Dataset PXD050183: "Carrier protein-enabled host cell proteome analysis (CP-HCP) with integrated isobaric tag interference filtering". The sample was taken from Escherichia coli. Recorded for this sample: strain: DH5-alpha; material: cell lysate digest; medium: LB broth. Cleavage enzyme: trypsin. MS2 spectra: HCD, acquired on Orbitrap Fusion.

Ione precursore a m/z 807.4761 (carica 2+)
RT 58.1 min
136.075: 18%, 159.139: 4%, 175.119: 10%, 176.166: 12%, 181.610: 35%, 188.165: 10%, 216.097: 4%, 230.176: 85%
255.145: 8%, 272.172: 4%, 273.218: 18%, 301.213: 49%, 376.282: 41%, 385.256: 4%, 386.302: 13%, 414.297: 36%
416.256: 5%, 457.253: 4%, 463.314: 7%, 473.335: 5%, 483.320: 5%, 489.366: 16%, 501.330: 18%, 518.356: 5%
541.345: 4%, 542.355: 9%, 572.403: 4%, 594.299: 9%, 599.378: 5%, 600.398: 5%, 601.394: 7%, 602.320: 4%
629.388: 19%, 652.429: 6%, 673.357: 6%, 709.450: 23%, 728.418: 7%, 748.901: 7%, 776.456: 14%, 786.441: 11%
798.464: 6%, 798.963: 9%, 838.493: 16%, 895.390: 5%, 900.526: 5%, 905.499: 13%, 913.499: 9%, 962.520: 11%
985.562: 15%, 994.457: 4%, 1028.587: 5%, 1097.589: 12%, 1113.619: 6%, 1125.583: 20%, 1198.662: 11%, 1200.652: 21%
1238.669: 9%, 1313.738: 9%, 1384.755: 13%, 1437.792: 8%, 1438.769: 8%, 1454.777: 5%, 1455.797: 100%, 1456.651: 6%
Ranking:
1) [TMT6plex]-AISQFEGYIK[TMT6plex] [0.99]
Matched intensity: 50%
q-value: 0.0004
Protein match: Lon protease (lon, P0A9M0)
Position in protein: 134-143
Taxon: Escherichia coli
Cleavage: one end was not made by the enzyme
Peak labels: 301.21 [b1]; 376.28 [y1]; 414.30 [b2]; 709.45 [y4]; 1200.65 [y8]; 1125.58 [b8]; 629.39 [b4]; 501.33 [b3]; 136.08 [imm. Y]; 273.22 [a1]; 489.37 [y2]; 838.49 [y5]; 985.56 [y6]; 776.46 [b5]; 386.30 [a2]; 905.50 [b6]; 1097.59 [a8]; 962.52 [b7]; 1238.67 [b9]; 1313.74 [y9]; 798.96 [precursor-NH3^2]; 601.39 [a4]; 652.43 [y3]; 798.46 [precursor-H2O^2]; 1113.62 [y7]; 483.32 [b3-H2O]; 473.34 [a3]; 216.10 [int SQ]